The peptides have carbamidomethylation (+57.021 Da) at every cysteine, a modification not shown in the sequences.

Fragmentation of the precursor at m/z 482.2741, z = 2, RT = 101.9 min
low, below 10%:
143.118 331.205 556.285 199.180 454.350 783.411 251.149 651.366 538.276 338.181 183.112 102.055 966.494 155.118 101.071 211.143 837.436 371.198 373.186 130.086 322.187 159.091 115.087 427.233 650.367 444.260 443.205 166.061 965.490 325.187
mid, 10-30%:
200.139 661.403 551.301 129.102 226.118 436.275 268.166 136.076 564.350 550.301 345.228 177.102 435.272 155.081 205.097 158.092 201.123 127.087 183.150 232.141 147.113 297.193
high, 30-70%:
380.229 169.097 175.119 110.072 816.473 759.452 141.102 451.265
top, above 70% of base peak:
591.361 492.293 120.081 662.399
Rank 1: FGPAVFLGR
Assignment confidence: 99%
Modified residues: none | Elemental formula: C47H70N12O10 | Calculated monoisotopic mass: 962.5338 Da | Mass error: -0.1 ppm | Bond coverage: 8 of 8 | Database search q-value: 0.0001 | From protein: Fer-1-like protein 4 (Fer1l4, A3KGK3) | Residues: 1049-1057 | Neutral mass: 962.534 Da
Peak assignments:
120.081	imm. F
127.087	GP-CO internal
141.102	PA-CO internal
155.081	GP internal
158.092	y1-NH3
169.097	PA internal
175.119	y1
177.102	a2
205.097	b2
226.118	GPA internal
232.141	y2
268.166	PAV internal
325.187	GPAV internal
345.228	y3
373.186	b4
380.229	y7 2+
492.293	y4
591.361	y5
662.399	y6
759.452	y7
816.473	y8

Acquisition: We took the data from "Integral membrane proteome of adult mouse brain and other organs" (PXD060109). The sample was prepared from Mus musculus. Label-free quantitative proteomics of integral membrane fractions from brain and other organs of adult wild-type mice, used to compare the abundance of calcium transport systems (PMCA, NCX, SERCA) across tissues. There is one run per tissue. The sample: genotype: wild type; material: bladder; extract: integral membrane fraction (carbonate-extracted); time: adult. The protein sample was treated with trypsin for digestion.